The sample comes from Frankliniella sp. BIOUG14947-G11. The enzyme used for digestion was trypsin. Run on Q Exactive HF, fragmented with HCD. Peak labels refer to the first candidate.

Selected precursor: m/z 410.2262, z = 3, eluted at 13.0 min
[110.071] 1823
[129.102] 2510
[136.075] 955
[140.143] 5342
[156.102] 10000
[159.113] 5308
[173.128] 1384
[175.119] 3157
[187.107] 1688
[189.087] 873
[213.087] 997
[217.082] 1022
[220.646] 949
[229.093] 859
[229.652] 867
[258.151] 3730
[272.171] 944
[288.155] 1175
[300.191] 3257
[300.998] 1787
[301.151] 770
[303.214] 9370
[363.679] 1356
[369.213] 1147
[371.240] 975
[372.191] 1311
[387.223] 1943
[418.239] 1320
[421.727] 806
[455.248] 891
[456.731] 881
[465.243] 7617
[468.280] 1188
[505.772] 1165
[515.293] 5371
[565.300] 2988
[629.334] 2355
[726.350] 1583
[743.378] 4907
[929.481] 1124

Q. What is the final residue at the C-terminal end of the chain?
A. It is arginine (R).

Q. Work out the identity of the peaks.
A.
175.119 → y1 +R
303.214 → y2 +K
418.239 → y3 +D
515.293 → y4 +P
258.151 → y4^2+
629.334 → y5 +N
743.378 → y6 +N
372.191 → y6^2+
421.727 → y7^2+ +V
929.481 → y8 +S
465.243 → y8^2+
565.300 → y9^2+ +K[+72.0211]
300.191 → b2 +VK[+72.0211]
387.223 → b3 +S
726.350 → y6-NH3
363.679 → y6-NH3^2+
456.731 → y8-NH3^2+
369.213 → b3-H2O
468.280 → b4-H2O
159.113 → SV-CO internal
187.107 → SV internal
213.087 → PD internal
229.093 → NN internal
288.155 → K[+72.0211]S internal
301.151 → SVN internal

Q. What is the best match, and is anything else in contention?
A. VK[+72.0211]SVNNPDKR 0.90